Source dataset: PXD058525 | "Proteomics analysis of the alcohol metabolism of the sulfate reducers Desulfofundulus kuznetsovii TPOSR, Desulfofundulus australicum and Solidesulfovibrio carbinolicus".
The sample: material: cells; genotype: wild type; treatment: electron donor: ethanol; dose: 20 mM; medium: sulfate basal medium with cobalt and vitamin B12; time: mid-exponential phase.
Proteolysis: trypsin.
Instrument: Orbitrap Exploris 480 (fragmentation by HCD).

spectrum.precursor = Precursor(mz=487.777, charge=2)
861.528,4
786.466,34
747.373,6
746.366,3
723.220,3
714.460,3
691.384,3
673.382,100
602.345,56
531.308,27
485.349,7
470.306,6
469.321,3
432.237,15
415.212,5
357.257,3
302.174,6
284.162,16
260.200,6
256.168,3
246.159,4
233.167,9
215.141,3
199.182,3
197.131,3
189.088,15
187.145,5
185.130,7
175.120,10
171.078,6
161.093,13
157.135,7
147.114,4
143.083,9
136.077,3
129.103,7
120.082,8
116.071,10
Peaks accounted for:
143.08	int. AA
157.14	int. IA-CO
161.09	a2
171.08	b2-H2O
175.12	y1
185.13	int. IA
187.15	int. TI-CO
189.09	b2
197.13	int. TI-H2O
215.14	int. TI
246.16	y2
256.17	int. IAA
284.16	b3-H2O
302.17	b3
415.21	y3-NH3
432.24	y3
531.31	y4
602.35	y5
673.38	y6
786.47	y7
Candidate: STIAAVWAR
Reliability: very strong, 99%
Monoisotopic mass: 973.5345 Da | Share of listed intensity explained: 79% | Cleavages seen: 7 of 8 | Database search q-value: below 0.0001